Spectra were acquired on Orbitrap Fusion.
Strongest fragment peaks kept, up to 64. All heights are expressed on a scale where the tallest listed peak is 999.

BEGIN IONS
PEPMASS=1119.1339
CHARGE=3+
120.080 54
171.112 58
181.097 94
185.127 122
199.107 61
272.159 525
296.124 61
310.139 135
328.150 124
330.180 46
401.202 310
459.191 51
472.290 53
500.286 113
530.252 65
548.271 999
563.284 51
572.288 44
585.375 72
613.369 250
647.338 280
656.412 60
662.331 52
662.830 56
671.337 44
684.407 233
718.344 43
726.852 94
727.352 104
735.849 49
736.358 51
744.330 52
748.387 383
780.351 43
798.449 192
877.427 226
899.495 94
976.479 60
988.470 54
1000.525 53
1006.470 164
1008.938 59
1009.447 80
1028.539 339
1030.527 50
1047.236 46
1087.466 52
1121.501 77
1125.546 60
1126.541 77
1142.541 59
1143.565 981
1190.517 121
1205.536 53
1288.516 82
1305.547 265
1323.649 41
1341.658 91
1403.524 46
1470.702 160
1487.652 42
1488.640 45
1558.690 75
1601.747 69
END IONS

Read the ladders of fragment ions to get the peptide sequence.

For the precursor at m/z 1119.1339 in charge state 3+, the neutral mass is 3354.380 Da.

The y ladder begins at 19.018 (water plus a proton) and is read from the C-terminus:
y1 185.127: +166.109 = R(+10.01)
y2 272.159: +87.032 = S
y3 401.202: +129.043 = E
y4 548.271: +147.069 = F
y5 647.338: +99.067 = V
y6 748.387: +101.049 = T
y7 877.427: +129.040 = E
y8 1006.470: +129.043 = E
y9 1121.501: +115.031 = D
y? 1403.524: +282.023 = an open gap
From the last y ion to the intact peptide (MH+): 1951.86 = an open gap

The b-ion series, read from the N-terminus, with a start of 1.007 (one proton):
b? 330.180: +329.173 = an open gap
b? 500.286: +170.106 = possibly A + V, or G + L/I
b? 613.369: +113.083 = L/I
b? 684.407: +71.038 = A
b? 798.449: +114.042 = N
b? 899.495: +101.046 = T
b? 1028.539: +129.044 = E
b? 1143.565: +115.026 = D
b? 1341.658: +198.093 = possibly P + T
b? 1470.702: +129.044 = E
b? 1601.747: +131.045 = M

Given the precursor mass, the b ion at 1601.747 and the y ion at 1403.524 break bonds that are 351.12 apart: an open gap

These singly charged ions give only part of the sequence: {329.173}{170.106}LANTED{198.093}EM{351.12}{282.023}DEETVFESR(+10). L is written for L/I.

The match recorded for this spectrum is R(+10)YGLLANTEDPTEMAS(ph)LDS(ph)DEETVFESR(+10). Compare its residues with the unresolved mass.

329.173 Da is R(+10)Y, whose residues add up to 329.173.
170.106 Da is GL, whose residues add up to 170.106.
198.093 Da is PT, whose residues add up to 198.100.
351.12 Da is AS(ph)L, whose residues add up to 351.120.
282.023 Da is DS(ph), whose residues add up to 282.025.
Its calculated mass is 3354.379 Da, and the precursor gives 3354.380.

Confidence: 0.99
Fragment annotation: 185.127 is y1, 272.159 is y2, 401.202 is y3, 548.271 is y4, 647.338 is y5, 748.387 is y6, 877.427 is y7, 1006.470 is y8, 1121.501 is y9, 1403.524 is y11, 330.180 is b2, 500.286 is b4, 613.369 is b5, 684.407 is b6, 798.449 is b7, 899.495 is b8, 1028.539 is b9, 1143.565 is b10, 572.288 is b10(2+), 1341.658 is b12, 671.337 is b12(2+), 1470.702 is b13, 1601.747 is b14, 530.252 is y4-H2O, 988.470 is y8-H2O, 1190.517 is y10-H3PO4, 1305.547 is y11-H3PO4, 1125.546 is b10-H2O, 1126.541 is b10-NH3, 563.284 is b10-H2O(2+), 1323.649 is b12-H2O, 662.331 is b12-H2O(2+), 662.830 is b12-NH3(2+), 726.852 is b13-H2O(2+), 727.352 is b13-NH3(2+), 472.290 is a4, 585.375 is a5, 656.412 is a6, 171.112 is internal-GL, 181.097 is internal-PT-H2O, 199.107 is internal-PT, 310.139 is internal-PTE-H2O, 328.150 is internal-PTE, 459.191 is internal-PTEM, 120.080 is F immonium